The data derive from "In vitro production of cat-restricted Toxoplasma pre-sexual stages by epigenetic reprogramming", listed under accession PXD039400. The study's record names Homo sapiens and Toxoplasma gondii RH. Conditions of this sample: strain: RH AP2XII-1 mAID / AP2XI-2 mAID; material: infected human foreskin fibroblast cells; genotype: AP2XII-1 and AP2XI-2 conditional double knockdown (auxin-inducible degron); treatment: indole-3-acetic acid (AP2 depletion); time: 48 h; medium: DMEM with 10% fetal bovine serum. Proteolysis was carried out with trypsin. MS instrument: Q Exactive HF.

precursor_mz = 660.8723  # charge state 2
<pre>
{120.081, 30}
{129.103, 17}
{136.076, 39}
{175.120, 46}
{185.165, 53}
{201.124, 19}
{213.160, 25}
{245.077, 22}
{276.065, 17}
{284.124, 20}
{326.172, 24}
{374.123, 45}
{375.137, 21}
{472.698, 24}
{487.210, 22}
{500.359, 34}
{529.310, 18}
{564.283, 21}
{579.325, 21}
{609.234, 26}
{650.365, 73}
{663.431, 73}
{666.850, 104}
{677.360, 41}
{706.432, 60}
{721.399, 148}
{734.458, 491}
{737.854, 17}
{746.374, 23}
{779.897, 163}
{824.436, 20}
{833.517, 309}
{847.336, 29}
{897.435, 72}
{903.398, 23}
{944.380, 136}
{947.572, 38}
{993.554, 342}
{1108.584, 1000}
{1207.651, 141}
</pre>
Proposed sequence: LVDC[Carbamidomethyl]VAYVLLR (99%)
PTMs: carbamidomethylation on C4
Molecular formula: C60H101N15O16S
Theoretical neutral mass: 1319.7271 Da
Error: +2.2 ppm
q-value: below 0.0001
Precursor neutral mass: 1319.730 Da
Order taken from the database: A6-Y7, V8-L10
Explained peaks: 136.08 [imm(Y)]; 175.12 [y1]; 185.17 [a2]; 213.16 [b2]; 276.07 [DC[Carbamidomethyl] internal]; 500.36 [y4]; 734.46 [y6]; 833.52 [y7]; 993.55 [y8]; 1108.58 [y9]; 1207.65 [y10]